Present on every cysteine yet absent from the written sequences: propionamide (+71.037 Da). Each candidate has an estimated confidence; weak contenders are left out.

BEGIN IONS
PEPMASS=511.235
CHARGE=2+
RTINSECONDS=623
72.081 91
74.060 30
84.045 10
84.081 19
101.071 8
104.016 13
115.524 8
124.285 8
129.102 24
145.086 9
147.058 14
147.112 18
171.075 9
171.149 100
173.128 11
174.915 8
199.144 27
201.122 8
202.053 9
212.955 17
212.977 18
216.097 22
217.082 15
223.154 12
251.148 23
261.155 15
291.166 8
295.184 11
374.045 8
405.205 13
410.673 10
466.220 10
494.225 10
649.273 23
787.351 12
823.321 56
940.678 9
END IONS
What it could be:
#1 VVCDENGSK (99%)
Elemental formula: C40H68N12O17S
Calculated monoisotopic mass: 1020.4546 Da
Backbone bonds with an ion: 5 of 8
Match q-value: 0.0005
Order not fixed by the main ion series: D4-E5, G7-S8
What each peak is: y1 = 147.11; y3 = 291.17; y4 = 405.21; y6 = 649.27; y7 = 823.32; b2 = 199.14; y1-18 = 129.10; a2 = 171.15; immonium V = 72.08; immonium E-18 = 84.05; immonium K-17 = 84.08

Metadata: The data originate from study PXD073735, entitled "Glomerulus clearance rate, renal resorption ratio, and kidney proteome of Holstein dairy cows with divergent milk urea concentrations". Taxonomy: Bos taurus. Sample details: strain: German Holstein; material: kidney cortex and medulla; medium: total mixed ration, 15% crude protein. enzyme=trypsin. Instrument | Q Exactive HF.